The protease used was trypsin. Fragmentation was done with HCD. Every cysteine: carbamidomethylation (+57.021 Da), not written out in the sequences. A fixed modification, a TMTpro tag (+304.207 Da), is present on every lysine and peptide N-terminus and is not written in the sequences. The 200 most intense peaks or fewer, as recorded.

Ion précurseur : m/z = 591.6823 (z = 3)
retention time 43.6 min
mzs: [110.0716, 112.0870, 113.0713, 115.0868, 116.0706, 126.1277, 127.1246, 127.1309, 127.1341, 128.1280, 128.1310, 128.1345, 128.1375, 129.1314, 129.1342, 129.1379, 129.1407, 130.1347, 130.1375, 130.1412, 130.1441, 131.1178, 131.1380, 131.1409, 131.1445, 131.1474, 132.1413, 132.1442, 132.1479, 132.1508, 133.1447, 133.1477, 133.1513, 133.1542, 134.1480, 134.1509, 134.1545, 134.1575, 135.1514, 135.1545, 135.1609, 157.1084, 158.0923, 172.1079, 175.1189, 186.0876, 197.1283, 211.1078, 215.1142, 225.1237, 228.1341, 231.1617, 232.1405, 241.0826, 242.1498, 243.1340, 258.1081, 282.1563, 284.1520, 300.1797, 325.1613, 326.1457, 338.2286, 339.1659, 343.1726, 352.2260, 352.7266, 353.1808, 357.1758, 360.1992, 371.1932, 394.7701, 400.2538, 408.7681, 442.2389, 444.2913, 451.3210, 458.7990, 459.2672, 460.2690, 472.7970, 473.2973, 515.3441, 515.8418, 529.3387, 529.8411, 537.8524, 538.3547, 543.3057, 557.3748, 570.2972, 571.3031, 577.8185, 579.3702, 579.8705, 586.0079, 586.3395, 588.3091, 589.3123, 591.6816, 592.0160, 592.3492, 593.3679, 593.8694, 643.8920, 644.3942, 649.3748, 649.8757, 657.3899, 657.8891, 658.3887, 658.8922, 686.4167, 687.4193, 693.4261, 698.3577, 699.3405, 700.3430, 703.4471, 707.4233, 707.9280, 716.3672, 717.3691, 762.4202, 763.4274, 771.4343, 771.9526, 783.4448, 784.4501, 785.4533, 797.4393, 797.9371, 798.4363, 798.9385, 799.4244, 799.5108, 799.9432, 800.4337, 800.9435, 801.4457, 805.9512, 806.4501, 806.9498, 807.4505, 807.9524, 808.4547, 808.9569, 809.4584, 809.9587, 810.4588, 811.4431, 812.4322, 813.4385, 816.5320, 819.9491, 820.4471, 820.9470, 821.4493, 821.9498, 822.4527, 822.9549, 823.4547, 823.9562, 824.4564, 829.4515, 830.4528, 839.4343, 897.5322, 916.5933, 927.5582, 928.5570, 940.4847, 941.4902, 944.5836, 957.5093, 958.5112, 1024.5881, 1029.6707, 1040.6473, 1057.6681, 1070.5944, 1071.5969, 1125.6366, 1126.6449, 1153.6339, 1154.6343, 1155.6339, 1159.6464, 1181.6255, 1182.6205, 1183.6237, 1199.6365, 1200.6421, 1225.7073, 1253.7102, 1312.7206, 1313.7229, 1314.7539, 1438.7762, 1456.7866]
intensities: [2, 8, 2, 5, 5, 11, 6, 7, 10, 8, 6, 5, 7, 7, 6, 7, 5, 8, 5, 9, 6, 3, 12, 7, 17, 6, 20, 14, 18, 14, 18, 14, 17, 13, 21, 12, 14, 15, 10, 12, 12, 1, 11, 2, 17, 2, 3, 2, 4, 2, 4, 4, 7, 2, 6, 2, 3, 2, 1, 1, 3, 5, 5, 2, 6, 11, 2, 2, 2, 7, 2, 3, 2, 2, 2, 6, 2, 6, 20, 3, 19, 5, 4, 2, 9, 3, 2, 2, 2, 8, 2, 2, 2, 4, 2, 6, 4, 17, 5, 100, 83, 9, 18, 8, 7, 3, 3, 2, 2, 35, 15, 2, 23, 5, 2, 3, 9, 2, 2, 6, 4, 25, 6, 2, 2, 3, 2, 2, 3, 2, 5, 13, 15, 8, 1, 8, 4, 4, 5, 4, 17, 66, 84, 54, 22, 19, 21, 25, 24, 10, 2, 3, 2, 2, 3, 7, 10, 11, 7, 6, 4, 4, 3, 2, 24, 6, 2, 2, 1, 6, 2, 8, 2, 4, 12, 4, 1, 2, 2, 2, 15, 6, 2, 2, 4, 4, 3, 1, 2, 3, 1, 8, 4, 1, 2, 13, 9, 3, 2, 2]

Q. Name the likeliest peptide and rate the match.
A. RLELQLQEVQGR
Confidence in the match: 99%

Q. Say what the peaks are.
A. imm R-NH3 at 112.0870; tag reporter at 126.1277; tag reporter at 127.1246; tag reporter at 127.1309; tag reporter at 127.1341; tag reporter at 128.1280; tag reporter at 128.1310; tag reporter at 128.1345; tag reporter at 128.1375; tag reporter at 129.1314; tag reporter at 129.1342; tag reporter at 129.1379; tag reporter at 129.1407; tag reporter at 130.1347; tag reporter at 130.1375; tag reporter at 130.1412; tag reporter at 130.1441; tag reporter at 131.1380; tag reporter at 131.1409; tag reporter at 131.1445; tag reporter at 131.1474; tag reporter at 132.1413; tag reporter at 132.1442; tag reporter at 132.1479; tag reporter at 132.1508; tag reporter at 133.1447; tag reporter at 133.1477; tag reporter at 133.1513; tag reporter at 133.1542; tag reporter at 134.1480; tag reporter at 134.1509; tag reporter at 134.1545; tag reporter at 134.1575; tag reporter at 135.1514; tag reporter at 135.1545; tag reporter at 135.1609; y1-H2O+ at 157.1084; y1-NH3+ at 158.0923; y1+ at 175.1189; QG internal at 186.0876; y2-NH3+ at 215.1142; LE-H2O internal at 225.1237; VQ internal at 228.1341; b1++ at 231.1617; y2+ at 232.1405; LQ internal at 242.1498; LE internal at 243.1340; QE internal at 258.1081; QEV-H2O internal at 339.1659; y3-NH3+ at 343.1726; b3++ at 352.2260; b3++ M+1 at 352.7266; ELQ-H2O internal at 353.1808; QEV internal at 357.1758; y3+ at 360.1992; ELQ internal at 371.1932; b4-NH3++ at 400.2538; b4++ at 408.7681; y4-NH3+ at 442.2389; y4+ at 459.2672; y4+ M+1 at 460.2690; b5++ at 472.7970; b5++ M+1 at 473.2973; b6++ at 529.3387; b6++ M+1 at 529.8411; b2-NH3+ at 557.3748; y5-H2O+ at 570.2972; parent-NH3+++ at 586.0079; parent-NH3+++ M+1 at 586.3395; y5+ at 588.3091; y5+ M+1 at 589.3123; parent+++ at 591.6816; parent+++ M+1 at 592.0160; parent+++ M+2 at 592.3492; b7++ at 593.3679; b7++ M+1 at 593.8694; b8-NH3++ at 649.3748; b8-NH3++ M+1 at 649.8757; b8++ at 657.8891; b8++ M+1 at 658.3887; b8++ M+2 at 658.8922; b3-NH3+ at 686.4167; b3-NH3+ M+1 at 687.4193; y6-H2O+ at 698.3577; y6-NH3+ at 699.3405; y6-NH3+ M+1 at 700.3430; b3+ at 703.4471; b9++ at 707.4233; b9++ M+1 at 707.9280; y6+ at 716.3672; y6+ M+1 at 717.3691; y7-H2O+ at 811.4431; y7-NH3+ at 812.4322; y7-NH3+ M+1 at 813.4385; b4+ at 816.5320; y7+ at 829.4515; y7+ M+1 at 830.4528; a5+ at 916.5933; b5-NH3+ at 927.5582; b5-NH3+ M+1 at 928.5570; y8-NH3+ at 940.4847; y8-NH3+ M+1 at 941.4902; b5+ at 944.5836; y8+ at 957.5093; y8+ M+1 at 958.5112; a6+ at 1029.6707; b6-NH3+ at 1040.6473; b6+ at 1057.6681; y9+ at 1070.5944; y9+ M+1 at 1071.5969; y10-H2O+ at 1181.6255; y10-NH3+ at 1182.6205; y10-NH3+ M+1 at 1183.6237; y10+ at 1199.6365; y10+ M+1 at 1200.6421; y11+ at 1312.7206; y11+ M+1 at 1313.7229

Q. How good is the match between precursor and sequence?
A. theoretical_mz=591.6816; error=+1.2 ppm.